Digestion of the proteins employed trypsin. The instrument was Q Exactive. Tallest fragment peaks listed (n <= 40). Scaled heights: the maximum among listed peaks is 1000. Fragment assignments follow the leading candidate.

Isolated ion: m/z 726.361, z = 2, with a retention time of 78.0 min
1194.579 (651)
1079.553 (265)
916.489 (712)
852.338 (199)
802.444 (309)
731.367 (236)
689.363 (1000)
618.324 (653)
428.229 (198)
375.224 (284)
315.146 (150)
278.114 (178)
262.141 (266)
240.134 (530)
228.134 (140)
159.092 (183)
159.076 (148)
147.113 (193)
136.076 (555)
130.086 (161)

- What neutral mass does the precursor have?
  The m/z less the proton mass (1.00728), all multiplied by 2, is 1450.707 Da.

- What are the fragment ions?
  y6 689.363, y8 916.489, y5 618.324, y10 1194.579, immonium Y 136.076, b3-H2O 240.134, y7 802.444, y3 375.224, y2 262.141, y9 1079.553, internal-IAGW 428.229, y1 147.113, immonium W 159.092, internal-YN 278.114, y1-NH3 130.086, internal-AGW 315.146, b2 159.076, internal-NI 228.134

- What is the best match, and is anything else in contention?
  1. GTVDYNIAGWLDK (secure)

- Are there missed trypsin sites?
  Zero.

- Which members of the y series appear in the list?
  y1, y2, y3, y5, y6, y7, y8, y9 and y10.

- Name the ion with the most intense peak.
  The ion at m/z 689.363 is y6, corresponding to the last 6 residues (AGWLDK), charge 1+.